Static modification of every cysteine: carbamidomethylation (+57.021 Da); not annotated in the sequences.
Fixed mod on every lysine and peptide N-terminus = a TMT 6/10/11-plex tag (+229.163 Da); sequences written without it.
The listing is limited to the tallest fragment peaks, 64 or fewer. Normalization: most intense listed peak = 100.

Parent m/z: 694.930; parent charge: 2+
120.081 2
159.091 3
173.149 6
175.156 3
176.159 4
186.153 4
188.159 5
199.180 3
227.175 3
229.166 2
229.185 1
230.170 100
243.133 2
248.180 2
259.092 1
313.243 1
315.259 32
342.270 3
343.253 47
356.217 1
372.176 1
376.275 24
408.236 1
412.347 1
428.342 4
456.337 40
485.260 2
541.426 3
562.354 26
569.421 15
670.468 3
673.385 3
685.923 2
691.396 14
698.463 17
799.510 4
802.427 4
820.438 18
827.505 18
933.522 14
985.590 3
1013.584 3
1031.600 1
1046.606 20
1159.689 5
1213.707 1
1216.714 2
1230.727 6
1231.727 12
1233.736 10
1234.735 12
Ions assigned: y1 +K = 376.275, y2 +W = 562.354, y3 +E = 691.396, y4 +E = 820.438, y5 +I = 933.522, y6 +L = 1046.606, b1 +I = 343.253, b2 +L = 456.337, b3 +I = 569.421, b4 +E = 698.463, b5 +E = 827.505, b6 +W = 1013.584, y3-H2O = 673.385, y4-H2O = 802.427, a1 = 315.259, a2 = 428.342, a3 = 541.426, a4 = 670.468, a5 = 799.510, a6 = 985.590, precursor-H2O++ = 685.923, int LI-CO = 199.180, int LI = 227.175, int IE = 243.133, int EE = 259.092, int LIE = 356.217, int IEE = 372.176, int LIEE = 485.260, immonium W = 159.091, intact tag = 230.170
Top candidate: ILIEEWK
Match confidence: 0.99
Modified residues: only the fixed ones | Molecular formula: C61[13C]8H111N11[15N]2O16 | Theoretical neutral mass: 1387.8481 Da | Explained intensity: 84% | Protein: Glucosidase 2 subunit beta (Prkcsh, O08795) | Residues: 143-149 | Organism: Mus musculus | Precursor neutral mass: 1387.845 Da

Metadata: Material from Mus musculus was analysed. The proteins were cleaved with trypsin. Spectra were recorded on Q Exactive using HCD fragmentation.